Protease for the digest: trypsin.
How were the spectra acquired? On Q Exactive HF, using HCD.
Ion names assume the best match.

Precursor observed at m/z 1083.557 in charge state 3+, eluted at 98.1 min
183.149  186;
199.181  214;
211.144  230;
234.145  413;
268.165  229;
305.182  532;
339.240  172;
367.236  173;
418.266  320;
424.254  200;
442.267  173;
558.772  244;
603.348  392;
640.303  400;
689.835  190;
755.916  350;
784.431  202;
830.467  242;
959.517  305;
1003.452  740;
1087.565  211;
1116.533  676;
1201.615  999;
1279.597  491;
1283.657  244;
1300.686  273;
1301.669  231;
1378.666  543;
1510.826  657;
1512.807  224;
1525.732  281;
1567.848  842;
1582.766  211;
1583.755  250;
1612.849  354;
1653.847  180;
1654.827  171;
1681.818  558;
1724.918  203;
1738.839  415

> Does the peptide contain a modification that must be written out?
None.

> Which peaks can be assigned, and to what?
234.145 y2 | 305.182 y3 | 418.266 y4 | 603.348 y6 | 830.467 y8 | 959.517 y9 | 1087.565 y10 | 1201.615 y11 | 1300.686 y12 | 1510.826 y14 | 755.916 y14^2 | 1567.848 y15 | 784.431 y15^2 | 1003.452 b8 | 1116.533 b9 | 558.772 b9^2 | 1279.597 b10 | 640.303 b10^2 | 1378.666 b11 | 689.835 b11^2 | 1525.732 b12 | 1582.766 b13 | 1681.818 b14 | 1738.839 b15 | 1283.657 y12-17 | 183.149 internal-PL-28 | 211.144 internal-PL | 268.165 internal-GPL | 367.236 internal-VGPL | 424.254 internal-PLVN

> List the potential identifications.
NPREDYLDIYVFGVGPLVNQENINALASK
Certainty: 99%

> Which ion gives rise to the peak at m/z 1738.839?
The annotation at m/z 1738.839 is b15, which stands for the first 15 residues (NPREDYLDIYVFGVG), charge 1+.

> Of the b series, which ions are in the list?
b8, b9, b10, b11, b12, b13, b14 and b15.

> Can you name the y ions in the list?
y2, y3, y4, y6, y8, y9, y10, y11, y12, y14 and y15.

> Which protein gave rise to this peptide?
Complement factor B (CFB, P81187), residues 417 to 445.